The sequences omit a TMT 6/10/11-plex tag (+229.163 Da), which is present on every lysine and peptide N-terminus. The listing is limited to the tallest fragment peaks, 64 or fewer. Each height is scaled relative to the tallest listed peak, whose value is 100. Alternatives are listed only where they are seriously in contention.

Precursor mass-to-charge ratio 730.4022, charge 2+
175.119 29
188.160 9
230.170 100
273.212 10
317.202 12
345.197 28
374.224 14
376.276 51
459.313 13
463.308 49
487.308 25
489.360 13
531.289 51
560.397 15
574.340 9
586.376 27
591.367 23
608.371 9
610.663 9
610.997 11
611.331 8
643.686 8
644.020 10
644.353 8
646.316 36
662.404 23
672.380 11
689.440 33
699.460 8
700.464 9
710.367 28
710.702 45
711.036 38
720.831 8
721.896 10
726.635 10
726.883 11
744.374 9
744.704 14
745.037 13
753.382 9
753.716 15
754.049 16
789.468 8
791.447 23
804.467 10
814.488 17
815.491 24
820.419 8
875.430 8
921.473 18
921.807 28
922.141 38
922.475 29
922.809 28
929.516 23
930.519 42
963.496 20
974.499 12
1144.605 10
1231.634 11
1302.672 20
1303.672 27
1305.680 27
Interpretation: SGIVIDDLNER
Conf.: very strong, 99%
Molecular formula: C59[13C]4H107N16[15N]O22 | Share of listed intensity explained: 27% | Cleavages seen: 8 of 10 | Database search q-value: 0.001 | Neutral mass: 1458.790 Da | Order taken from the database: L8-E10
Peak identities:
175.119 29 y1
188.160 9 n/a
230.170 100 cleaved tag
273.212 10 n/a
317.202 12 b1
345.197 28 n/a
374.224 14 b2
376.276 51 n/a
459.313 13 a3
463.308 49 n/a
487.308 25 b3
489.360 13 n/a
531.289 51 y4
560.397 15 n/a
574.340 9 n/a
586.376 27 b4
591.367 23 n/a
608.371 9 n/a
610.663 9 n/a
610.997 11 n/a
611.331 8 n/a
643.686 8 n/a
644.020 10 n/a
644.353 8 n/a
646.316 36 y5
662.404 23 n/a
672.380 11 n/a
689.440 33 n/a
699.460 8 b5
700.464 9 n/a
710.367 28 n/a
710.702 45 n/a
711.036 38 n/a
720.831 8 n/a
721.896 10 n/a
726.635 10 n/a
726.883 11 n/a
744.374 9 n/a
744.704 14 n/a
745.037 13 n/a
753.382 9 n/a
753.716 15 n/a
754.049 16 n/a
789.468 8 n/a
791.447 23 n/a
804.467 10 n/a
814.488 17 b6
815.491 24 n/a
820.419 8 n/a
875.430 8 n/a
921.473 18 n/a
921.807 28 n/a
922.141 38 n/a
922.475 29 n/a
922.809 28 n/a
929.516 23 b7
930.519 42 n/a
963.496 20 n/a
974.499 12 n/a
1144.605 10 n/a
1231.634 11 n/a
1302.672 20 n/a
1303.672 27 n/a
1305.680 27 n/a

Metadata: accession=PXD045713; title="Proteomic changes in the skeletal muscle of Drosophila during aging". organism=Drosophila melanogaster. Sample conditions: run type: fraction series; strain: w1118; material: thorax (skeletal muscle), male; mixed conditions: age 1 week and 8 weeks; fraction: 8. The peptides come from proteins digested with trypsin. The mass spectrometer used was Orbitrap Fusion, with HCD as the fragmentation method.